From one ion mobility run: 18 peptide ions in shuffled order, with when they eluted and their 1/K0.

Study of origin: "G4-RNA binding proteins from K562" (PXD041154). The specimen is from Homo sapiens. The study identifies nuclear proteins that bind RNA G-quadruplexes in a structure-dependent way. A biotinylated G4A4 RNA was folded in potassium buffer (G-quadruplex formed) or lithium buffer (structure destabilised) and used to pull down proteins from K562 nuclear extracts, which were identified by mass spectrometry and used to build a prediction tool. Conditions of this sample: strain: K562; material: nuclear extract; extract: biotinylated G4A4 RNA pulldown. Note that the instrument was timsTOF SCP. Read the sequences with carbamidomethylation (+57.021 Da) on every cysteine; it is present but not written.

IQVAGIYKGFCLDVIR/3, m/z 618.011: 34.8 min, 1/K0 0.830
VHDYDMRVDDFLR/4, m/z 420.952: 26.9 min, 1/K0 0.749
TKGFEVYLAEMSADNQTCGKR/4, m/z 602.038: 28.1 min, 1/K0 0.830
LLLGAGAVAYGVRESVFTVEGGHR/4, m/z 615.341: 36.1 min, 1/K0 0.898
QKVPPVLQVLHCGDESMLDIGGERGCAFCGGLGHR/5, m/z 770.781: 33.2 min, 1/K0 1.018
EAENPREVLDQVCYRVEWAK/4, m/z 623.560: 32.1 min, 1/K0 0.852
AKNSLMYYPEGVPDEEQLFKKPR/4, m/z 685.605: 27.0 min, 1/K0 0.918
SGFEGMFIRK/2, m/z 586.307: 25.1 min, 1/K0 0.912
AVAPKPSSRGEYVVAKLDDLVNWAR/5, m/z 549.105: 34.2 min, 1/K0 0.891
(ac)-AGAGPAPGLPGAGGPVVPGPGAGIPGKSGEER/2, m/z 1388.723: 28.1 min, 1/K0 1.306
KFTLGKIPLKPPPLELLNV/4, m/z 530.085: 37.8 min, 1/K0 0.863
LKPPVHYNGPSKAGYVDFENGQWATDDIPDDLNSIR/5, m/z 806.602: 32.0 min, 1/K0 0.921
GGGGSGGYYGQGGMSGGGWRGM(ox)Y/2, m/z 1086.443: 24.6 min, 1/K0 1.134
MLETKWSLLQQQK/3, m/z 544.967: 25.9 min, 1/K0 0.816
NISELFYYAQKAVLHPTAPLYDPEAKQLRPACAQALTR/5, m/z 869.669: 39.3 min, 1/K0 1.072
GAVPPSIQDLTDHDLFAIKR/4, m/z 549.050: 32.7 min, 1/K0 0.822
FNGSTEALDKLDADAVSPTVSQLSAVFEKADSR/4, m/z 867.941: 41.4 min, 1/K0 1.096
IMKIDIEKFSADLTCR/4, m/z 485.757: 31.9 min, 1/K0 0.805